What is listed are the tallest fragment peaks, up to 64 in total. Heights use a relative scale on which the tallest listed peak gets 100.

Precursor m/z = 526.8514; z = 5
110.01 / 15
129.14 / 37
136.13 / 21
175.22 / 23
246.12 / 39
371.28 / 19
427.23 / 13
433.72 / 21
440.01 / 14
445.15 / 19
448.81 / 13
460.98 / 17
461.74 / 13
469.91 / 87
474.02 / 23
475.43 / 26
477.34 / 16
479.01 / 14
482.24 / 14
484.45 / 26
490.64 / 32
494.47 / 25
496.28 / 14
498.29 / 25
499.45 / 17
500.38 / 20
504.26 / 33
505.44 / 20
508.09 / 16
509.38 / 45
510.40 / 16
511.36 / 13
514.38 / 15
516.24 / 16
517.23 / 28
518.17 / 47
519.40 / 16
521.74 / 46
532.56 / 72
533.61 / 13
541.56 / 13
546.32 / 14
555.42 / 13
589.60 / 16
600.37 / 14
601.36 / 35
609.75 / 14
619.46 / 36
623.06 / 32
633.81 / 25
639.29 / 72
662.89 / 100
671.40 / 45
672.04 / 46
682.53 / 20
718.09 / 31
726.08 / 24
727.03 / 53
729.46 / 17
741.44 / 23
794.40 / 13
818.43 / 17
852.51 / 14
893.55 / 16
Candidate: M(ox)PSLSSPPTEHSTAQPPKHENDAR
Probability correct: 0.90
PTMs: oxidation on M1
Mass error: +0.6 ppm
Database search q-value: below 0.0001
Observed mass: 2629.221 Da
Residues whose order the peaks leave open: M1-S6, P8-E10, T13-K18, H19-E20, N21-D22
Peak identities:
| m/z | ion |
|---|---|
| 175.22 | y1 |
| 246.12 | y2 |
| 475.43 | y4 |
| 514.38 | b5-H2O |
| 532.56 | b5 or y9 2+ |
| 619.46 | b6 |
| 639.29 | y17 3+ |
| 682.53 | y12 2+ |
| 726.08 | y13 2+ |
| 741.44 | y6 |
| 794.40 | y14 2+ |
| 852.51 | y7-NH3 |

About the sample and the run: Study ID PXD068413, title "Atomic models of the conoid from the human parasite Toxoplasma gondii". The sample was sourced from Toxoplasma gondii. Digestion protease: trypsin. Measurements were performed with Orbitrap Eclipse as the instrument. MS2 resolution: low (0.5 m/z tolerance).